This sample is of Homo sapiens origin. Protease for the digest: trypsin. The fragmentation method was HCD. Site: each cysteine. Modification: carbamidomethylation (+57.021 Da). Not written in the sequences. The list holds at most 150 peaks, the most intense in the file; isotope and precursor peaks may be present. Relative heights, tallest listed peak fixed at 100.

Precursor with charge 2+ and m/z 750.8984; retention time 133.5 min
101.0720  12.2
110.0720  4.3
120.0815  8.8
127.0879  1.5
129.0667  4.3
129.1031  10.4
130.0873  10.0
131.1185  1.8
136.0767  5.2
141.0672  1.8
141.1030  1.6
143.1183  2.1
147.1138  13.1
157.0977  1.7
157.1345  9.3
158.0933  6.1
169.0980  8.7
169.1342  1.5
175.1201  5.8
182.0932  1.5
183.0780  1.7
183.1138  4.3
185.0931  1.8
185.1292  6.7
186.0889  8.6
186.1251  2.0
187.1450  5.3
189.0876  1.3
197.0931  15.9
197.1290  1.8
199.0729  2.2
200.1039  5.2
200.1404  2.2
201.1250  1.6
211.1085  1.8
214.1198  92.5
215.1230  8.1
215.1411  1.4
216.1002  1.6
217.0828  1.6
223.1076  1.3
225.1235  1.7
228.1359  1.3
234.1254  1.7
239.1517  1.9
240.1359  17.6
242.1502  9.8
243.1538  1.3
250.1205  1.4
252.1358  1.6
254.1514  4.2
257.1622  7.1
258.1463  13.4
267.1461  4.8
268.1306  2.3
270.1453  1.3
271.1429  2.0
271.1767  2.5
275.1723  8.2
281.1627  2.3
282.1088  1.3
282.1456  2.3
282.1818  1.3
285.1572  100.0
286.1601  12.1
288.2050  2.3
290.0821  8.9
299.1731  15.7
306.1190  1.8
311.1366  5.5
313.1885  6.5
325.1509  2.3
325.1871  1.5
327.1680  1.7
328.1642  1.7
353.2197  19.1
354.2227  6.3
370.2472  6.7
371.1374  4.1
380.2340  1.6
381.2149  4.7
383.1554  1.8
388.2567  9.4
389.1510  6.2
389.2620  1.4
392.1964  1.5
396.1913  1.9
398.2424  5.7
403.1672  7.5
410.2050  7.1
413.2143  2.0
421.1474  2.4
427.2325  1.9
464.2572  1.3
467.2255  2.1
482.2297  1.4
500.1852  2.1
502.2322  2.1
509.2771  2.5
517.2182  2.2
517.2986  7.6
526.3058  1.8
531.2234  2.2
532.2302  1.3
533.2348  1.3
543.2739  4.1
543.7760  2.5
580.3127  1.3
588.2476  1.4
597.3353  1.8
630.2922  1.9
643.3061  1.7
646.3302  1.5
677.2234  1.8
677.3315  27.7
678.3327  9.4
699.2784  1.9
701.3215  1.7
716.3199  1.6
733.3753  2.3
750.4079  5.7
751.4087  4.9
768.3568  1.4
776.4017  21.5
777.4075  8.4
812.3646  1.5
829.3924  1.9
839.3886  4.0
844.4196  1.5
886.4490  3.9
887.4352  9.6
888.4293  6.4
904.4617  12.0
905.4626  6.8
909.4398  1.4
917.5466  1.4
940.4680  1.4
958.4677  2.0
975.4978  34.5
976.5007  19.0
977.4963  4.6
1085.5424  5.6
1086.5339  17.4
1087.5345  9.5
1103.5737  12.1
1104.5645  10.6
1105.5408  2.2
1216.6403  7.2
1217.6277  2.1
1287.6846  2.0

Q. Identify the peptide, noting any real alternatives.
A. VNALQAQVCELQK, 99%

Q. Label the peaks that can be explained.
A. [(101.0720, "immonium Q"), (129.1031, "y1-H2O"), (130.0873, "y1-NH3"), (147.1138, "y1"), (157.1345, "int AL-CO"), (158.0933, "int NA-CO"), (185.1292, "int AL"), (186.0889, "int NA"), (186.1251, "a2"), (197.0931, "b2-NH3"), (200.1039, "int QA"), (200.1404, "int QV-CO"), (214.1198, "b2"), (215.1230, "b2 M+1"), (228.1359, "int QV"), (242.1502, "int LQ"), (243.1538, "int LQ M+1"), (257.1622, "a3"), (258.1463, "y2-NH3"), (267.1461, "b3-H2O"), (268.1306, "b3-NH3"), (275.1723, "y2"), (285.1572, "b3"), (286.1601, "b3 M+1"), (290.0821, "int CE"), (299.1731, "int NAL"), (313.1885, "int ALQ"), (328.1642, "int QAQ"), (370.2472, "y3-H2O"), (371.1374, "int VCE-H2O"), (380.2340, "b4-H2O"), (381.2149, "b4-NH3"), (388.2567, "y3"), (389.1510, "int VCE"), (389.2620, "y3 M+1"), (398.2424, "b4"), (403.1672, "int CEL"), (427.2325, "int NALQ"), (502.2322, "int VCEL"), (509.2771, "b5-NH3"), (517.2986, "y4"), (526.3058, "b5"), (531.2234, "int CELQ"), (532.2302, "int CELQ M+1"), (543.2739, "y9-H2O^2+"), (543.7760, "y9-H2O^2+ M+1"), (580.3127, "b6-NH3"), (597.3353, "b6"), (677.3315, "y5"), (678.3327, "y5 M+1"), (776.4017, "y6"), (777.4075, "y6 M+1"), (886.4490, "y7-H2O"), (887.4352, "y7-NH3"), (904.4617, "y7"), (905.4626, "y7 M+1"), (958.4677, "y8-NH3"), (975.4978, "y8"), (976.5007, "y8 M+1"), (977.4963, "y8 M+2"), (1085.5424, "y9-H2O"), (1086.5339, "y9-NH3"), (1087.5345, "y9-NH3 M+1"), (1216.6403, "y10"), (1287.6846, "y11")]

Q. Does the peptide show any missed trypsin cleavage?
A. No missed cleavages.

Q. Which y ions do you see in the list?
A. y1, y2, y3, y4, y5, y6, y7, y8, y10 and y11.